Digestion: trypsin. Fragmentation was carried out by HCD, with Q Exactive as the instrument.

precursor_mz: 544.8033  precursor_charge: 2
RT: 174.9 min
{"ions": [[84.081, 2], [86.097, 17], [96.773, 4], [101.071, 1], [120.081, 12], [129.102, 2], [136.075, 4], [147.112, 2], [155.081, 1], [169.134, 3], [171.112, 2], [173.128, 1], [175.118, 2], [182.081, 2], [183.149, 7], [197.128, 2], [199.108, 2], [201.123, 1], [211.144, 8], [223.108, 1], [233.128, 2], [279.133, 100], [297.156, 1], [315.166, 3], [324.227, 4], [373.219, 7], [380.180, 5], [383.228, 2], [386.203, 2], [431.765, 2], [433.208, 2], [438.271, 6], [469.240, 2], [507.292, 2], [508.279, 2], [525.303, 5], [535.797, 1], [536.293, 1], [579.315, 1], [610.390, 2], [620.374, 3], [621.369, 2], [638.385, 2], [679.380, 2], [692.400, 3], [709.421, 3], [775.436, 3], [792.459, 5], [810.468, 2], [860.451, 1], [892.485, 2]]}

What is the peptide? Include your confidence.
PLLNSLATPY [0.99]

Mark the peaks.
y1 182.081, y2 279.133, y3 380.180, b2 211.144, b3 324.227, b4 438.271, b5 525.303, b6 638.385, b7 709.421, b8 810.468, y4-H2O 433.208, y8-H2O 860.451, b5-H2O 507.292, b5-NH3 508.279, b6-H2O 620.374, b7-NH3 692.400, b8-H2O 792.459, a2 183.149, a6 610.390, parent-H2O(2+) 535.797, parent-NH3(2+) 536.293, int. TP-CO 171.112, int. SL-CO 173.128, int. TP 199.108, int. SL 201.123, int. LNS-H2O 297.156, int. LNS 315.166, int. LATP 383.228, int. NSLA 386.203, imm L/I 86.097, imm Y 136.075

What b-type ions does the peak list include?
b2, b3, b4, b5, b6, b7 and b8.

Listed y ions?
y1, y2 and y3.